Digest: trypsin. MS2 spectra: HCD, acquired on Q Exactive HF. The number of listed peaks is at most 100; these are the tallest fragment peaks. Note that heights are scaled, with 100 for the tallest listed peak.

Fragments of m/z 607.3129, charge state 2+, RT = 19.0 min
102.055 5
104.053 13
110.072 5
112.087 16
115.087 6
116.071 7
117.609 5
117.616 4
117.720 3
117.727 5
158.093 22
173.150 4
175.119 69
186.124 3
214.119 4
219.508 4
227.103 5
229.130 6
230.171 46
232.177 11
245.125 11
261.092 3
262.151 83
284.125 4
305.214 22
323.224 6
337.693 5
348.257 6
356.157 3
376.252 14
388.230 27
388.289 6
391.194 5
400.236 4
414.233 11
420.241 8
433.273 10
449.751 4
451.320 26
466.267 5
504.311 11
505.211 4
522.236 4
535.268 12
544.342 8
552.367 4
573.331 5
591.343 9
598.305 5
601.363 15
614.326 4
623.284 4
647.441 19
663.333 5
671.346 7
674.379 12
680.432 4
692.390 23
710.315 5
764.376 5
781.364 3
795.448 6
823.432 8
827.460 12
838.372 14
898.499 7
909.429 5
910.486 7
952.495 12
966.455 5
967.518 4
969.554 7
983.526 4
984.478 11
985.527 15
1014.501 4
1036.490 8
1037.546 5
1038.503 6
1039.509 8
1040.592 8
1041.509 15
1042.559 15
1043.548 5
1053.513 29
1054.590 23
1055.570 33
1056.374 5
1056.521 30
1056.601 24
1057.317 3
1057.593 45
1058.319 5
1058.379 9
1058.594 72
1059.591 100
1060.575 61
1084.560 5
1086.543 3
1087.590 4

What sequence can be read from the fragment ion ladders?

The neutral mass calculated from the precursor m/z 607.3129 and charge 2+ is 1212.611 Da.

Starting from water plus a proton (19.018), the y series reads from the C-terminus:
y1 175.119: +156.101 = R
y2 262.151: +87.032 = S
y3 391.194: +129.043 = E
y4 522.236: +131.042 = M
y5 623.284: +101.048 = T
y6 710.315: +87.031 = S
y(n) 838.372: +128.057 = possibly Q, or A + G (order not shown)
Mass difference, last y ion to MH+: 375.25 = A with the terminal +304.21

b series, read from the N-terminus, beginning at a proton (1.007):
b1 376.252: +375.245 = A with the terminal +304.21
b2 433.273: +57.021 = G
b3 504.311: +71.038 = A
b4 591.343: +87.032 = S
b5 692.390: +101.047 = T
b6 823.432: +131.042 = M
b8 1039.509: +216.077 = possibly D + T, or E + S (order not shown)
Final b -> MH+ less water: 156.10 = R

Calculated mass 1212.609 Da; matched peptide (tmtpro)-AGASTMESR.

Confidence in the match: 99%
Annotated peaks: 102.06 is immonium E, 104.05 is immonium M, 112.09 is immonium R-NH3, 158.09 is y1-NH3, 175.12 is y1, 245.13 is y2-NH3, 262.15 is y2, 305.21 is tag ion, 348.26 is a1, 376.25 is b1, 391.19 is y3, 433.27 is b2, 504.31 is b3, 505.21 is y4-NH3, 522.24 is y4, 573.33 is b4-H2O, 591.34 is b4, 598.31 is precursor-H2O^2+, 623.28 is y5, 674.38 is b5-H2O, 692.39 is b5, 710.32 is y6, 823.43 is b6, 838.37 is y8, 1039.51 is b8